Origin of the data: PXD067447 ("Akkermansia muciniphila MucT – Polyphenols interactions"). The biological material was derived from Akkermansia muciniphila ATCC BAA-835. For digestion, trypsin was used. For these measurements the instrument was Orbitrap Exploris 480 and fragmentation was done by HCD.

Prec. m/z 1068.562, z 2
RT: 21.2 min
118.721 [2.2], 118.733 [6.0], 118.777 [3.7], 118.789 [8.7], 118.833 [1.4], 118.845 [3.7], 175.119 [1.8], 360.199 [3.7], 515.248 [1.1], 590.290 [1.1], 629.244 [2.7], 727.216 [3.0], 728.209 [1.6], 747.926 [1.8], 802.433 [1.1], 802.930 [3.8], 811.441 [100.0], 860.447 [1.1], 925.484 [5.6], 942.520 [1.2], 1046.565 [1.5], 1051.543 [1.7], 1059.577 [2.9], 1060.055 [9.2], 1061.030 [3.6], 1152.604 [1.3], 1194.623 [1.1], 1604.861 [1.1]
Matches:
1. LASQDPNLQNIPVRTEQGR: good, 90%
Modified residues: none; Formula: C89H150N30O31; Theoretical neutral mass: 2135.1083 Da; Cleavages seen: 5 of 18; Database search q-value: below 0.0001; Source protein: DNA polymerase I (polA, B2UNN5); Protein positions: 686-704; Organism: Akkermansia muciniphila; Measured neutral mass: 2135.109 Da
Assigned peaks: y14²⁺ at 811.441, precursor-NH3²⁺ at 1060.055, y8-NH3 at 925.484, y14-NH3²⁺ at 802.930, y3 at 360.199, y1 at 175.119, y10-NH3 at 1152.604, y8 at 942.520, y14-H2O²⁺ at 802.433, y15-NH3²⁺ at 860.447, b5 at 515.248, b11 at 1194.623, y5 at 590.290, y14-NH3 at 1604.861